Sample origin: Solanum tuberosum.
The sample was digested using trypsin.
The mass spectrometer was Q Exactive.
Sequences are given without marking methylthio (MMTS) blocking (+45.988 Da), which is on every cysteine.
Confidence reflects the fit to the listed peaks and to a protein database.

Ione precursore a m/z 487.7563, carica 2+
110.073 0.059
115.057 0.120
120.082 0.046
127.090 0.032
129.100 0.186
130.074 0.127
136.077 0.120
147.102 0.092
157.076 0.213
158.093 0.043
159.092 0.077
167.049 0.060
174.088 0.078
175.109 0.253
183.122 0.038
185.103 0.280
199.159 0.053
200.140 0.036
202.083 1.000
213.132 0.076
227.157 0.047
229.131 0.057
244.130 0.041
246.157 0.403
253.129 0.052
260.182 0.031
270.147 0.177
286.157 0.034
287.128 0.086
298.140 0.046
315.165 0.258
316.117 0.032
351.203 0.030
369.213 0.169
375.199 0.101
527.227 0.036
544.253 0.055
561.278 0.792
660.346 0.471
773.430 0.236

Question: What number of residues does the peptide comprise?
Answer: It has 8 residues.

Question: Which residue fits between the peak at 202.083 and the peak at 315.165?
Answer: Difference 113.082, in line with leucine or isoleucine (L/I) (residue mass 113.084).

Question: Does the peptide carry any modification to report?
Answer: None.

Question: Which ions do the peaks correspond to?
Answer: y1-NH3 158.093, W immonium 159.092, a2 174.088, b2 202.083, y2-NH3 229.131, y2 246.157, int(VW) 286.157, b3-NH3 298.140, b3 315.165, y3 375.199, y4-NH3 544.253, y4 561.278, y5 660.346, y6 773.430

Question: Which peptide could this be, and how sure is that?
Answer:
1. SNLVWEAR (prob. 0.99)